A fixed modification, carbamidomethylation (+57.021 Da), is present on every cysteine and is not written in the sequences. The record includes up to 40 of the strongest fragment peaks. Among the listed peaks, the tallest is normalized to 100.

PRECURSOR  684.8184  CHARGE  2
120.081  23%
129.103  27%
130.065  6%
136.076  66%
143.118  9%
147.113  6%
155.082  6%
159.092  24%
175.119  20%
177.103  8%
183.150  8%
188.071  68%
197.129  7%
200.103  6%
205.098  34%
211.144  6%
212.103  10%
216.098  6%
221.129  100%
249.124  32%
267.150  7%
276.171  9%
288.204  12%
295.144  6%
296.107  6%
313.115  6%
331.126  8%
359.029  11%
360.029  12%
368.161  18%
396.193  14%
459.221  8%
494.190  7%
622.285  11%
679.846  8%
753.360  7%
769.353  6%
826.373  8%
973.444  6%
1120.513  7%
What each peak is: 120.081 F immonium, 136.076 Y immonium, 159.092 W immonium, 205.098 y(1), 216.098 int(SQ), 221.129 a(2), 249.124 b(2), 267.150 int(FF-CO), 276.171 int(FK), 295.144 int(FF), 313.115 int(DSQ-H2O), 331.126 int(DSQ), 368.161 y(2), 396.193 b(3), 459.221 int(KDSQ), 494.190 int(DSQY), 769.353 b(6)-NH3, 826.373 y(6), 973.444 y(7), 1120.513 y(8)
Proposed peptide: TFFFKDSQYW
Assignment confidence: very high, 99%
Chemical formula: C69H85N13O17; Error: +2.6 ppm

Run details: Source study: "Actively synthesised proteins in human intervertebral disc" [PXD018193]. The sample was taken from Homo sapiens. Enzyme used for proteolysis: trypsin. Instrument: Orbitrap Fusion Lumos (fragmentation by HCD).